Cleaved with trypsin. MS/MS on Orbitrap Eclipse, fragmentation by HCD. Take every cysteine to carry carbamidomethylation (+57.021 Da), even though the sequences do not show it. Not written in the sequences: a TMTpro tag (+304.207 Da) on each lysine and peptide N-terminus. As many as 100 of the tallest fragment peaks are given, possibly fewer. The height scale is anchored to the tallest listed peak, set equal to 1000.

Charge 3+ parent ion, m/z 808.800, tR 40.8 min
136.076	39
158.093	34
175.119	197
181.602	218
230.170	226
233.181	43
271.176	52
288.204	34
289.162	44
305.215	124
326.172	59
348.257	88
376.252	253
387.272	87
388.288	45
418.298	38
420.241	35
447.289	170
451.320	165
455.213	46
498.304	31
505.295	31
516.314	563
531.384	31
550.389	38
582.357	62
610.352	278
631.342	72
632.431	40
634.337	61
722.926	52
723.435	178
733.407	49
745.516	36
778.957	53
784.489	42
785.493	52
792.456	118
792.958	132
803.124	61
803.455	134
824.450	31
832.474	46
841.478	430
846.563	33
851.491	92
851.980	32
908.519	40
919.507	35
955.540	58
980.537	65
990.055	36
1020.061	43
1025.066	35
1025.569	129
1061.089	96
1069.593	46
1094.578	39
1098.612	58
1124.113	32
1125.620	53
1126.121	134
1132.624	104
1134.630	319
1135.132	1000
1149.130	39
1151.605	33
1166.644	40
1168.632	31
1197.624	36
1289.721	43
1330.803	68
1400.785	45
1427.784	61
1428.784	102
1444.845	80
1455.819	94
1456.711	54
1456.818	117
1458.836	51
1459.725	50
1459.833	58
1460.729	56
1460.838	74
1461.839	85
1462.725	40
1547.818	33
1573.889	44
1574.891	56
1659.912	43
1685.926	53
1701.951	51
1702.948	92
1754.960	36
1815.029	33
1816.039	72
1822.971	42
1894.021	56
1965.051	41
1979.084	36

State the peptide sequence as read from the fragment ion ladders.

The 3+ precursor at m/z 808.800 corresponds to a neutral mass of 2423.378 Da.

y ladder as read from the C-terminus, with water plus a proton (19.018) as the base:
y1 175.119: +156.101 = R
y2 288.204: +113.085 = L/I
y3 387.272: +99.068 = V
y4 516.314: +129.042 = E
y5 631.342: +115.028 = D
y7 841.478: +210.136 = maybe L/I + P; order not shown
y9 1330.803: +489.325 = maybe G + K(+304.21); order not shown
y10 1444.845: +114.042 = N
y11 1573.889: +129.044 = E
y12 1701.951: +128.062 = Q
y13 1815.029: +113.078 = L/I
Subtract the last y ion from the whole peptide (MH+): 609.36 = a stretch of undetermined residues

b-ion ladder, read starting at the N-terminus, from a single proton (1.007):
b1 376.252: +375.245 = A with the terminal +304.21
b2 447.289: +71.037 = A
b3 610.352: +163.063 = Y
b4 723.435: +113.083 = L/I
b5 851.491: +128.056 = Q
b6 980.537: +129.046 = E
b7 1094.578: +114.041 = N
b8 1151.605: +57.027 = G

Between the cleavages of b 1151.605 and y 841.478, by the precursor mass: 432.31 = K(+304.21)

The steps fix AAYLQENGK{210.136}DEVLR, where a mass stands for residues that they leave open. Leu and Ile weigh the same, so both are written L.

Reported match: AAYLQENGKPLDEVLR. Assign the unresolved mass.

Gap 210.136 -> PL (210.137)
Its calculated mass is 2423.367 Da, and the precursor gives 2423.378.

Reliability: confident, 99%
Assignments: imm(Y) = 136.076 | y1-NH3 = 158.093 | y1 = 175.119 | y2-NH3 = 271.176 | y2 = 288.204 | cleaved tag = 305.215 | internal PLD = 326.172 | a1 = 348.257 | b1 = 376.252 | y3 = 387.272 | b2 = 447.289 | internal PLDE = 455.213 | y4-H2O = 498.304 | y4 = 516.314 | a3 = 582.357 | b3 = 610.352 | y5 = 631.342 | y10++ = 722.926 | b4 = 723.435 | b9++ = 792.456 | b9++ isotope = 792.958 | prec-NH3+++ = 803.124 | prec-NH3+++ isotope = 803.455 | y7-NH3 = 824.450 | b10-NH3++ = 832.474 | y7 = 841.478 | b5 = 851.491 | b6 = 980.537 | y15++ = 1025.066 | b7 = 1094.578 | b8 = 1151.605 | y9 = 1330.803 | y10 = 1444.845 | y11 = 1573.889 | y11 isotope = 1574.891 | y12 = 1701.951 | y12 isotope = 1702.948 | y13 = 1815.029 | y13 isotope = 1816.039